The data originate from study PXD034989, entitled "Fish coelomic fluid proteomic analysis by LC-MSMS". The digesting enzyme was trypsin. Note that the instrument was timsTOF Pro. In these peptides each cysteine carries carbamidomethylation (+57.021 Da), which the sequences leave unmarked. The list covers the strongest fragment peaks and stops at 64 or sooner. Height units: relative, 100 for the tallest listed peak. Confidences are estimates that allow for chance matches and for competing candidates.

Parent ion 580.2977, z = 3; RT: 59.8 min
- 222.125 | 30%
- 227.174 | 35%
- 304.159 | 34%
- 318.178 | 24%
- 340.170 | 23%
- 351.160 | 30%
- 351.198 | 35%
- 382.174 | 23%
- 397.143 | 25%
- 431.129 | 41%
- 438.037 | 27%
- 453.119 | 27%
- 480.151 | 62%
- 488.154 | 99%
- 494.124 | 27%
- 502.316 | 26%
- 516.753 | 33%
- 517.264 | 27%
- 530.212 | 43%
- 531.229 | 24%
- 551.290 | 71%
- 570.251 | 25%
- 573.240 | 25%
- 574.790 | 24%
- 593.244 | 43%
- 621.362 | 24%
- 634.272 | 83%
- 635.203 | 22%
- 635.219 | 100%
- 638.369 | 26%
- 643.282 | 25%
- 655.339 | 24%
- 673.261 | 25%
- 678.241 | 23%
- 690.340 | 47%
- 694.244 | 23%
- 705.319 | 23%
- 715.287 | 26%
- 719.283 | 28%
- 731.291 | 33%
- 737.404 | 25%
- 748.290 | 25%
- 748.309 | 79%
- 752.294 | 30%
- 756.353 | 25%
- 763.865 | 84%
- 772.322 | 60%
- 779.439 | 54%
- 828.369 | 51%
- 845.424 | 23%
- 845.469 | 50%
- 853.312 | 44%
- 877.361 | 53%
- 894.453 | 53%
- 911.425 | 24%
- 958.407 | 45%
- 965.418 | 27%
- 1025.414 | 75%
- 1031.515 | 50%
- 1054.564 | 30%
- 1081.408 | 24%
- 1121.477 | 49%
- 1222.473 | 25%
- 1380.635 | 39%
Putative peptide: VIFYANHDYNLEIK (prob. 90%)
Calculated monoisotopic mass: 1737.8726 Da; Precursor error: -0.8 ppm
Peak annotations: y12 2+ (763.865), y6 (779.439), y7 (894.453), y8 (1031.515), y11 2+ (690.340), y4 (502.316), b7 (845.424)